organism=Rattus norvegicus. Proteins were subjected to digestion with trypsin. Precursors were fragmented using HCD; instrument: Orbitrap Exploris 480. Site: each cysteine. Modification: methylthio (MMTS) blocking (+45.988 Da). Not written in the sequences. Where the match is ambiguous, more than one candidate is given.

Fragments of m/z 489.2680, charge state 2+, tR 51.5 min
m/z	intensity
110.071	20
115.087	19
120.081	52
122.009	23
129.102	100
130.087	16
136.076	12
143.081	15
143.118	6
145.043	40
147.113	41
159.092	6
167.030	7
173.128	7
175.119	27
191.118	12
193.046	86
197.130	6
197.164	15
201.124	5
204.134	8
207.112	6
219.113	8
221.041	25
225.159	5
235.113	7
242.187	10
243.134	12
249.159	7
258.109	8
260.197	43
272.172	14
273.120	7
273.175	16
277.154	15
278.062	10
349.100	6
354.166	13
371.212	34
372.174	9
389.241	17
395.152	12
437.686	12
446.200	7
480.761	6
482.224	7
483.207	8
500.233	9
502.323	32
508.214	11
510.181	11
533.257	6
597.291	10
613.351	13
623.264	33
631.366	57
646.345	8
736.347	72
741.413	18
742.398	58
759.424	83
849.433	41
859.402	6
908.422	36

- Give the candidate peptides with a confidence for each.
  KLILDCAR
How sure: 0.99

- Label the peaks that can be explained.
  175.119 y1 | 225.159 b2-NH3 | 242.187 b2 | 395.152 y3 | 510.181 y4 | 623.264 y5 | 736.347 y6 | 849.433 y7

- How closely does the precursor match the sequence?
  The m/z calculates to 489.2672, so the error is +1.7 ppm.

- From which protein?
  Transketolase (Tkt, P50137), residues 543 to 550.

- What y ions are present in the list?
  y1, y3, y4, y5, y6 and y7.